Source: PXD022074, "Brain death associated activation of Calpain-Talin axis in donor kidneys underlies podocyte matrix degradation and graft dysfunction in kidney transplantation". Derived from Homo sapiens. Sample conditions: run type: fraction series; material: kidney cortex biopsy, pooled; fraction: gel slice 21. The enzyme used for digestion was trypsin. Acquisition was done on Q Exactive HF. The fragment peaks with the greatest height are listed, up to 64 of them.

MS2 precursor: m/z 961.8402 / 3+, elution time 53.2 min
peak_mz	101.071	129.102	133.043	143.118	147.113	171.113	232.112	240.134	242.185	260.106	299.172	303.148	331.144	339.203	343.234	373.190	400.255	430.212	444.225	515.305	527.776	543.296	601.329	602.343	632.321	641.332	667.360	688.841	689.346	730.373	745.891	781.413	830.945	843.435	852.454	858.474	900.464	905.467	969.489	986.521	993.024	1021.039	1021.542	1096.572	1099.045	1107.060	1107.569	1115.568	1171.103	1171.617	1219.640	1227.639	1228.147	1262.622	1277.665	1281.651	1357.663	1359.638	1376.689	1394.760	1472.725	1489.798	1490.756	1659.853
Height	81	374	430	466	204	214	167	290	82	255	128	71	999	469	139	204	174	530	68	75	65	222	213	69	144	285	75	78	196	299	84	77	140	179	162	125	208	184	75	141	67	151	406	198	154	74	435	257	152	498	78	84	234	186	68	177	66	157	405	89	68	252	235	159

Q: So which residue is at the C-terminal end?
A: K = lysine.

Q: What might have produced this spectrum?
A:
1. AVC[+57.0215]VLKGDGPVQGIINFEQKESNGPVK, probability 0.99

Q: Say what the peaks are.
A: 101.071 imm(Q) | 129.102 y_1-H2O | 133.043 imm(C(cam)) | 143.118 a_2 | 147.113 y_1 | 171.113 b_2 | 232.112 int(VC[+57.0215]-CO) | 242.185 int(LK) | 260.106 int(VC[+57.0215]) | 299.172 int(QGI) | 303.148 a_3 | 331.144 b_3 | 343.234 y_3 | 373.190 int(C[+57.0215]VL) | 400.255 y_4 | 430.212 b_4 | 543.296 b_5 | 601.329 y_6 | 632.321 b_13-H2O++ | 641.332 b_13++ | 688.841 y_12++ | 730.373 y_7 | 745.891 b_15-NH3++ | 843.435 b_8 | 858.474 y_8 | 900.464 b_9 | 969.489 y_9-NH3 | 986.521 y_9 | 1021.039 y_19++ | 1096.572 b_11 | 1107.060 y_21++ | 1115.568 y_10 | 1171.103 y_22++ | 1227.639 y_23++ | 1228.147 y_23++ isotope | 1262.622 y_11 | 1281.651 b_13 | 1359.638 y_12-NH3 | 1376.689 y_12 | 1394.760 b_14 | 1472.725 y_13-NH3 | 1489.798 b_15-H2O | 1659.853 y_15

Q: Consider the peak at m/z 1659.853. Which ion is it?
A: Peak at m/z 1659.853, assigned y_15: the last 15 residues (GIINFEQKESNGPVK), charge 1+.